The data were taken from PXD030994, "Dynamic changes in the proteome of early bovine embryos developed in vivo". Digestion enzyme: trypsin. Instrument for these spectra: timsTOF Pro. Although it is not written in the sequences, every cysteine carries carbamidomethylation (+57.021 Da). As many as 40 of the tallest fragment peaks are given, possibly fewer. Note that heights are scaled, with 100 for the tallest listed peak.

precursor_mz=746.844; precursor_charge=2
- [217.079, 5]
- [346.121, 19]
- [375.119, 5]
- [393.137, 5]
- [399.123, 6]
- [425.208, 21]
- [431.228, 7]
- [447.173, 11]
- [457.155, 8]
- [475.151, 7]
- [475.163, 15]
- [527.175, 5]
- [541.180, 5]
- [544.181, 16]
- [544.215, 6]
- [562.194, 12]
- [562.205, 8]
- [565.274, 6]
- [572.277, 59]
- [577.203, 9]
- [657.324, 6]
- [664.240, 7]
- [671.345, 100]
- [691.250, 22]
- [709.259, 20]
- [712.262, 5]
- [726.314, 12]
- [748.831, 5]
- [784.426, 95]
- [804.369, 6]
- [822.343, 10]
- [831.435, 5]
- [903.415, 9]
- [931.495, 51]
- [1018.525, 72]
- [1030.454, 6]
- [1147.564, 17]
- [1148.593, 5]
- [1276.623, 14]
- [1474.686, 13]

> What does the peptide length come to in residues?
The peptide is 12 residues long.

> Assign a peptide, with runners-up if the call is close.
TDEESFIVFSYR, probability 99%

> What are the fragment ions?
217.08  b2
346.12  b3
425.21  y3
457.16  b4-H2O
475.16  b4
544.18  b5-H2O
562.19  b5
572.28  y4
671.35  y5
691.25  b6-H2O
709.26  b6
784.43  y6
822.34  b7
931.50  y7
1018.53  y8
1147.56  y9

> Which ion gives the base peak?
m/z 671.345 is identified as y5, representing the last 5 residues (VFSYR), charge 1+.

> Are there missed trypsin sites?
No missed sites.

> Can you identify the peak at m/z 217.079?
The signal at m/z 217.079 corresponds to b2, namely the first 2 residues (TD), charge 1+.